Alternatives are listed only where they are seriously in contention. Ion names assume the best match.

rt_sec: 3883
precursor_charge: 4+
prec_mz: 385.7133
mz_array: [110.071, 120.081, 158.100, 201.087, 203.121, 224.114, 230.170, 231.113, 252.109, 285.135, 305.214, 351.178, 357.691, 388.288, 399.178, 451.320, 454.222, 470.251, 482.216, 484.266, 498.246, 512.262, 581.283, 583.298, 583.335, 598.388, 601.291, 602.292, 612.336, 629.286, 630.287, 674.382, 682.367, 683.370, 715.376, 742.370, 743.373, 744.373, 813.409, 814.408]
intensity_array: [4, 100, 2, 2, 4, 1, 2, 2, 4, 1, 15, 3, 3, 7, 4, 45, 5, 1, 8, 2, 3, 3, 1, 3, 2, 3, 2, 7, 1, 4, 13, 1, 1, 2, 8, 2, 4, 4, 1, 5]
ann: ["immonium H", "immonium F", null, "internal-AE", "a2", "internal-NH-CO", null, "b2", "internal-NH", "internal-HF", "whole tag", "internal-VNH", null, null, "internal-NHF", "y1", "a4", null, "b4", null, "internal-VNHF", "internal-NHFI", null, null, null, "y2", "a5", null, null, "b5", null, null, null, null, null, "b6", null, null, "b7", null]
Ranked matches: {"MVNHFIAEFK(+304.21)": 0.99}
PTMs: a TMTpro tag on K10
Elemental formula: C66[13C]7H111N15[15N]2O17S
Explained intensity: 76%
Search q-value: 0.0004
Neutral mass: 1538.824 Da

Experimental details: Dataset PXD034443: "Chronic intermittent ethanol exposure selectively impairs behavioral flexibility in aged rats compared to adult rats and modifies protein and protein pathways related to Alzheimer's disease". Sample organism: Rattus norvegicus. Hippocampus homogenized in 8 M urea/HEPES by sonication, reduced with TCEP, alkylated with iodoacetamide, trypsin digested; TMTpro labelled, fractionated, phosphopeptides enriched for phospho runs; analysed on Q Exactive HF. Conditions of this sample: material: hippocampus; time: young adult (8 weeks old at start); tmt mix: ethanol gavage and water gavage rats; fraction: 6. The protein sample was treated with trypsin for digestion. The spectra were recorded on Q Exactive HF.